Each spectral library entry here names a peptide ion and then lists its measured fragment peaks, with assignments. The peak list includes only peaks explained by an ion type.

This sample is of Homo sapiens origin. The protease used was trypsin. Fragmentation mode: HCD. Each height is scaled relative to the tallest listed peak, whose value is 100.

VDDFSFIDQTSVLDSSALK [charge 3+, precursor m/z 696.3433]
[120.081, 25.9] <F immonium>
[130.087, 3.9] <y1-NH3>
[147.113, 5.8] <y1>
[187.108, 18.4] <a2>
[201.124, 2.7] <y4-NH3 2+>
[215.103, 23.8] <b2>
[260.197, 3.6] <y2>
[327.130, 4.4] <int DQT-H2O>
[330.130, 23.6] <b3>
[331.235, 4.9] <y3>
[345.143, 3.4] <int DQT>
[357.175, 3.0] <int IDQ>
[418.263, 4.9] <y4>
[449.202, 11.2] <a4>
[463.219, 4.0] <int SFID>
[477.200, 5.9] <b4>
[497.202, 3.6] <int DFSF>
[505.297, 28.9] <y5>
[546.218, 12.9] <b5-H2O>
[564.231, 4.4] <b5>
[620.327, 43.7] <y6>
[693.290, 5.4] <b6-H2O>
[711.295, 18.7] <b6>
[733.408, 100.0] <y7>
[806.378, 3.5] <b7-H2O>
[824.387, 5.3] <b7>
[832.477, 37.8] <y8>
[919.512, 50.6] <y9>
[939.402, 4.5] <b8>
[1020.562, 34.2] <y10>
[1246.630, 3.7] <y12-NH3>
[1263.641, 12.6] <y12>
Match confidence: firm, 99%

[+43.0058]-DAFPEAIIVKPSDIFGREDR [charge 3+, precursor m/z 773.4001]
[120.081, 83.4] <F immonium>
[159.040, 9.5] <b1>
[175.119, 36.1] <y1>
[185.128, 3.9] <int AI>
[199.108, 11.6] <int PE-CO>
[202.082, 10.5] <a2>
[212.066, 5.2] <b2-H2O>
[227.102, 28.0] <int PE>
[227.175, 3.8] <int II>
[228.170, 4.6] <int VK>
[230.077, 69.7] <b2>
[290.146, 12.0] <y2>
[298.139, 60.4] <int PEA>
[298.212, 6.3] <int AII>
[314.171, 4.3] <int EAI>
[349.150, 7.6] <a3>
[374.170, 3.1] <int FPE>
[377.145, 11.2] <b3>
[411.223, 42.3] <int PEAI>
[445.207, 3.1] <int AFPE>
[446.735, 13.3] <y7 2+>
[524.307, 19.1] <int PEAII>
[596.291, 31.0] <y10 2+>
[623.376, 7.1] <int PEAIIV>
[648.017, 18.8] <y17 3+>
[651.331, 3.1] <y11-H2O 2+>
[651.830, 3.6] <y11-NH3 2+>
[652.328, 4.3] <y11-NH3 2+ isotope>
[660.338, 22.9] <y11 2+>
[709.872, 40.2] <y12 2+>
[757.411, 2.8] <y13-H2O 2+>
[757.903, 2.6] <y13-NH3 2+>
[766.414, 50.9] <y13 2+>
[814.451, 3.8] <y14-NH3 2+>
[822.956, 25.6] <y14 2+>
[849.966, 4.9] <y15-NH3 2+>
[858.475, 34.9] <y15 2+>
[874.452, 6.1] <y7-H2O>
[875.444, 3.1] <y7-NH3>
[892.463, 11.7] <y7>
[913.990, 4.6] <y16-H2O 2+>
[922.995, 18.9] <y16 2+>
[962.518, 13.6] <y17-H2O 2+>
[963.016, 18.4] <y17-NH3 2+>
[971.522, 100.0] <y17 2+>
[1173.564, 9.2] <y10-H2O>
[1174.551, 13.3] <y10-NH3>
[1191.574, 16.1] <y10>
[1301.658, 2.6] <y11-H2O>
[1302.644, 5.1] <y11-NH3>
[1319.672, 4.2] <y11>
[1401.712, 3.9] <y12-NH3>
[1418.739, 3.2] <y12>
Match confidence: firm, 99%

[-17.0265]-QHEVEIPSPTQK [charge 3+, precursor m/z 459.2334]
[110.072, 2.8] <H immonium>
[129.103, 15.0] <y1-H2O>
[130.087, 6.3] <y1-NH3>
[147.113, 11.1] <y1>
[157.098, 19.4] <int PS-CO>
[167.082, 7.7] <int PS-H2O>
[181.098, 2.7] <int PT-H2O>
[185.092, 18.7] <int PS>
[199.109, 2.4] <int PT>
[201.124, 1.5] <int EV-CO>
[211.108, 2.6] <int EV-H2O>
[211.144, 1.4] <int IP>
[215.139, 1.2] <int EI-CO>
[221.103, 16.7] <a2>
[229.119, 2.7] <int EV>
[230.114, 3.1] <int TQ>
[231.088, 1.3] <b2-H2O>
[237.141, 1.3] <y4 2+>
[243.134, 2.5] <int EI>
[249.098, 65.9] <b2>
[257.162, 8.5] <y2-H2O>
[258.145, 15.0] <y2-NH3>
[268.130, 1.7] <int SPT-H2O>
[275.171, 6.8] <y2>
[286.143, 1.8] <int SPT>
[309.155, 9.0] <int PTQ-H2O>
[327.166, 6.7] <int PTQ>
[329.183, 6.4] <y6 2+>
[340.148, 1.9] <int EVE-H2O>
[350.147, 5.9] <a3>
[358.159, 1.4] <int EVE>
[358.208, 2.6] <y3-H2O>
[360.131, 1.6] <b3-H2O>
[376.220, 9.5] <y3>
[378.141, 100.0] <b3>
[449.215, 28.0] <a4>
[455.261, 17.9] <y4-H2O>
[473.272, 44.8] <y4>
[477.210, 72.2] <b4>
[542.294, 5.7] <y5-H2O>
[560.305, 15.8] <y5>
[578.260, 7.9] <a5>
[588.242, 2.0] <b5-H2O>
[606.252, 79.8] <b5>
[639.348, 14.1] <y6-H2O>
[657.358, 33.9] <y6>
[719.335, 5.2] <b6>
Match confidence: firm, 99%

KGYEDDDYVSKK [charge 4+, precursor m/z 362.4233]
[129.102, 78.8] <y1-H2O>
[130.086, 7.0] <y1-NH3>
[136.076, 100.0] <Y immonium>
[147.113, 16.0] <y1>
[168.114, 6.4] <b2-H2O>
[169.097, 4.6] <b2-NH3>
[186.123, 11.9] <b2>
[187.108, 2.2] <int VS>
[198.124, 2.9] <int SK-H2O>
[203.066, 11.6] <int DD-CO>
[216.135, 21.4] <int SK>
[231.062, 15.0] <int DD>
[231.156, 3.3] <y4 2+>
[257.196, 2.6] <y2-H2O>
[275.208, 7.0] <y2>
[312.688, 5.5] <y5 2+>
[321.189, 3.7] <a3>
[331.176, 13.0] <b3-H2O>
[344.233, 3.0] <y3-H2O>
[346.088, 5.9] <int DDD>
[349.187, 38.6] <b3>
[370.203, 5.4] <y6 2+>
[427.715, 14.7] <y7 2+>
[461.309, 25.3] <y4>
[476.226, 5.7] <y8-H2O 2+>
[478.226, 4.1] <b4>
[485.231, 6.6] <y8 2+>
[624.371, 13.7] <y5>
Match confidence: firm, 99%